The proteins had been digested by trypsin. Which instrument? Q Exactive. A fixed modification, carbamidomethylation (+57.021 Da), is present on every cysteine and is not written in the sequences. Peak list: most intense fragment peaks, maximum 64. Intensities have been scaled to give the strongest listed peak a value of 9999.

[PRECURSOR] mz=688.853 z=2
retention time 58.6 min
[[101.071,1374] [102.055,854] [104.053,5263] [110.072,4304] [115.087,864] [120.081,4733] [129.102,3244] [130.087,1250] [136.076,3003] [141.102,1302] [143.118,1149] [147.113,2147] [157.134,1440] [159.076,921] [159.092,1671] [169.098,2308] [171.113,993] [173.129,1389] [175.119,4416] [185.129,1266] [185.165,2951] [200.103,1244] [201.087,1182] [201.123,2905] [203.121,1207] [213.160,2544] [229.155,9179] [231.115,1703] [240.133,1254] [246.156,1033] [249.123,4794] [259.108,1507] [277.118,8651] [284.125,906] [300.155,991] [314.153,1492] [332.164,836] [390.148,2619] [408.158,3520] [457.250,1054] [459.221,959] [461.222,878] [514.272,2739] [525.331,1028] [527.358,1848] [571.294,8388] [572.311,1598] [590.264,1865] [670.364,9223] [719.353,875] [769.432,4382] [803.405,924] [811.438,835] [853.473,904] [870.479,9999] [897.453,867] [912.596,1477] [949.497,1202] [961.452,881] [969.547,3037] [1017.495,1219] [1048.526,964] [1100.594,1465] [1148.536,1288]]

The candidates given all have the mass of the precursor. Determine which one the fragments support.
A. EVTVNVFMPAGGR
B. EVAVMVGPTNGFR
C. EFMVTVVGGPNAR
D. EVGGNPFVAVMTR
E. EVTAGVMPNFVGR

Select C (EFMVTVVGGPNAR). b and y ions matched to peaks: 3 for A, 2 for B, 12 for C, 1 for D and 1 for E.

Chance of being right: 99%
What each peak is:
* 102.055 = a1
* 104.053 = Imm-M
* 120.081 = Imm-F
* 173.129 = int VT-CO
* 175.119 = y1
* 201.123 = int VT
* 203.121 = int MV-CO
* 231.115 = int MV
* 246.156 = y2
* 249.123 = a2
* 259.108 = b2-H2O
* 277.118 = b2
* 314.153 = int MVT-H2O
* 332.164 = int MVT
* 390.148 = b3-H2O
* 408.158 = b3
* 457.250 = y4
* 514.272 = y5
* 571.294 = y6
* 590.264 = b5-H2O
* 670.364 = y7
* 769.432 = y8
* 870.479 = y9
* 969.547 = y10
* 1100.594 = y11